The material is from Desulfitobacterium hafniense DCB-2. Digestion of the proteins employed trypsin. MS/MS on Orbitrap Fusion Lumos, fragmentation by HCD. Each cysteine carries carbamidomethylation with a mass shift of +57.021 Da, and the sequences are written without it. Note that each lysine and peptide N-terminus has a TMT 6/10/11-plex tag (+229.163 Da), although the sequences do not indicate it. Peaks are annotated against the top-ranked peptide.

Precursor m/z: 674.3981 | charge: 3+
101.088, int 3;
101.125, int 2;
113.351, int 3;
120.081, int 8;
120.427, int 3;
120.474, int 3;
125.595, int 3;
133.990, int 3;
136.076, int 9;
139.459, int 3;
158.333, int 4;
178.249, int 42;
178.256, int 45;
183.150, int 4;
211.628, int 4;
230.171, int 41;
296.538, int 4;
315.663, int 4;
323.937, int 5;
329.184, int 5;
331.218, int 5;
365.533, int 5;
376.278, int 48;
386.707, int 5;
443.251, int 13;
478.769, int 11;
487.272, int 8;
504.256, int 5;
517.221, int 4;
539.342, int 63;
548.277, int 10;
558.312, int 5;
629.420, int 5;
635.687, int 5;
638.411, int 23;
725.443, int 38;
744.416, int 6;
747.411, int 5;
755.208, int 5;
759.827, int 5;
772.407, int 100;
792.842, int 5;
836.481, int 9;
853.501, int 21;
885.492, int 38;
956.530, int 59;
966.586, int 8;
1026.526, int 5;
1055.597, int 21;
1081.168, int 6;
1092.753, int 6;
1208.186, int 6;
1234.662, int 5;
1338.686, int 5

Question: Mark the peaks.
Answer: y1 +K 376.278; y2 +Y 539.342; y3 +V 638.411; y4 +S 725.443; y5 +Q 853.501; y6 +I 966.586; b3 +AGE 487.272; b4 +A 558.312; b6 +DV 772.407; b7 +L 885.492; b8 +A 956.530; b9 +V 1055.597; y5-NH3 836.481; a6 744.416; int. IQS 329.184; immonium Y 136.076; intact tag 230.171

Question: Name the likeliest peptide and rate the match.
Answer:
* AGEADVLAVIQSVYK (99%)

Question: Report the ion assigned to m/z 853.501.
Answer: m/z 853.501 is assigned as y5, that is, the last 5 residues (QSVYK), charge 1+.

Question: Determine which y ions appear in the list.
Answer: y1, y2, y3, y4, y5 and y6.